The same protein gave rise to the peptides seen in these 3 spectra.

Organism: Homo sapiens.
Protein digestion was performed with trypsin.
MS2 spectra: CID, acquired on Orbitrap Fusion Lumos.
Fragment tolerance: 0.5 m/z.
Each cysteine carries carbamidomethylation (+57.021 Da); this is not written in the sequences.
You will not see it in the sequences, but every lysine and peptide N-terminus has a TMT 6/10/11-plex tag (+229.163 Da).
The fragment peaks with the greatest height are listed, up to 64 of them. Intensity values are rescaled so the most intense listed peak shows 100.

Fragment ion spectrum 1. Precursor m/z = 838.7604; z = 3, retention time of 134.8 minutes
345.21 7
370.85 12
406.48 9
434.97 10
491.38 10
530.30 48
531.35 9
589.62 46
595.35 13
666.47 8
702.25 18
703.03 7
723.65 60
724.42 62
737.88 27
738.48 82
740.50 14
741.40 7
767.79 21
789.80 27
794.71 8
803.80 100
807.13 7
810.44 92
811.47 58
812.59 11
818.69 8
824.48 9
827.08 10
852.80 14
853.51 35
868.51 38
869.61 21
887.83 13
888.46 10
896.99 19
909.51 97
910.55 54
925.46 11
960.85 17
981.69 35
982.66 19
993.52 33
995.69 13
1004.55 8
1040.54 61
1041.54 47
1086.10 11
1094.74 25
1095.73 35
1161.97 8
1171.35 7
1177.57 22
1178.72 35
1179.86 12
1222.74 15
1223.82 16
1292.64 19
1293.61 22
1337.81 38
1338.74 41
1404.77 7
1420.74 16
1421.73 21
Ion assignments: 345.21 is b1; 370.85 is b5++; 434.97 is b7++; 491.38 is y4-NH3 or b8++; 530.30 is b3; 531.35 is b3 13C; 589.62 is y11++; 595.35 is y5; 666.47 is y6; 724.42 is y21+++; 737.88 is b12++; 740.50 is b5; 741.40 is b5 13C; 767.79 is y14++; 794.71 is b13-H2O++; 803.80 is b13++; 810.44 is y8; 852.80 is y16++ or b14++; 868.51 is b7; 869.61 is b7 13C; 909.51 is y9; 910.55 is y9 13C; 925.46 is b16++; 960.85 is b17++; 981.69 is b8; 982.66 is b8 13C; 1040.54 is y10; 1041.54 is y10 13C; 1094.74 is b9; 1177.57 is y11; 1222.74 is b10; 1292.64 is y12; 1337.81 is b11; 1420.74 is y13
Likeliest peptide: DGQPLAGLIQDHMVSGASMTTR - 99%

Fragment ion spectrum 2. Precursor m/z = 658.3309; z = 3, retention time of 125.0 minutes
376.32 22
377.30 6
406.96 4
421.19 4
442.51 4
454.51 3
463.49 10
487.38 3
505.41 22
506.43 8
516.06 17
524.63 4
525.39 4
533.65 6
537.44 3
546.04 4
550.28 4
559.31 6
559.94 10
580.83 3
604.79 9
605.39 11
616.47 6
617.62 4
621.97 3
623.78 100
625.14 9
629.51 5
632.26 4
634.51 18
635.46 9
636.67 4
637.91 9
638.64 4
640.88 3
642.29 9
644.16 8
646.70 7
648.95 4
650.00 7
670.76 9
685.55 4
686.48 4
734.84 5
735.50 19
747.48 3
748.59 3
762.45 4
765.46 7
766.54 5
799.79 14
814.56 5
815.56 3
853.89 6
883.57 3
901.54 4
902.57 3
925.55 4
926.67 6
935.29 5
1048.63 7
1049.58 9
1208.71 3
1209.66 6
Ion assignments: 376.32 is y1; 377.30 is y1 13C; 463.49 is y5++; 487.38 is y2-H2O; 505.41 is y2; 506.43 is y2 13C; 516.06 is b7-H2O++; 604.79 is b8++; 616.47 is y3-H2O; 634.51 is y3; 635.46 is y3 13C; 670.76 is b9++; 685.55 is b4; 747.48 is y4-H2O; 765.46 is y4; 799.79 is b11++; 814.56 is b5; 815.56 is b5 13C; 883.57 is b6-H2O; 901.54 is b6; 902.57 is b6 13C; 925.55 is y5; 1048.63 is b7; 1208.71 is b8
Likeliest peptide: IDVQESFCMEEK - 99%

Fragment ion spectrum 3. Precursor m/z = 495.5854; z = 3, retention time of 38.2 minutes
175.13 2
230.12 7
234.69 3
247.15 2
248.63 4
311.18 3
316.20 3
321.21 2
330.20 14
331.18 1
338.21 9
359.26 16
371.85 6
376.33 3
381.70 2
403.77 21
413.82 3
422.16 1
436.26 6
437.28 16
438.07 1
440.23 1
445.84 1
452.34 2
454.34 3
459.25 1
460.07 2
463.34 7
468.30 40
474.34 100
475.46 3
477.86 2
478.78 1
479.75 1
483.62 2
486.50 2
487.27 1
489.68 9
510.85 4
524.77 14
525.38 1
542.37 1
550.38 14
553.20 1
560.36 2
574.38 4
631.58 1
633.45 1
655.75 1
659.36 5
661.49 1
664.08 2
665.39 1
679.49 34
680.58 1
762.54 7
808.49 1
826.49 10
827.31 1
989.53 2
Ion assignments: 248.63 is b2++; 330.20 is b3++; 338.21 is y2; 359.26 is b1; 403.77 is b4++; 413.82 is y6++; 437.28 is y3; 468.30 is a2 or b5++; 489.68 is precursor-H2O+++; 524.77 is b6++; 550.38 is y4; 574.38 is b7++; 659.36 is b3; 679.49 is y5; 680.58 is y5 13C; 826.49 is y6; 827.31 is y6 13C; 989.53 is y7
Likeliest peptide: EHYM(ox)ELVYR - 99%

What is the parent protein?
DNA-directed RNA polymerase I subunit RPA1 (POLR1A, O95602).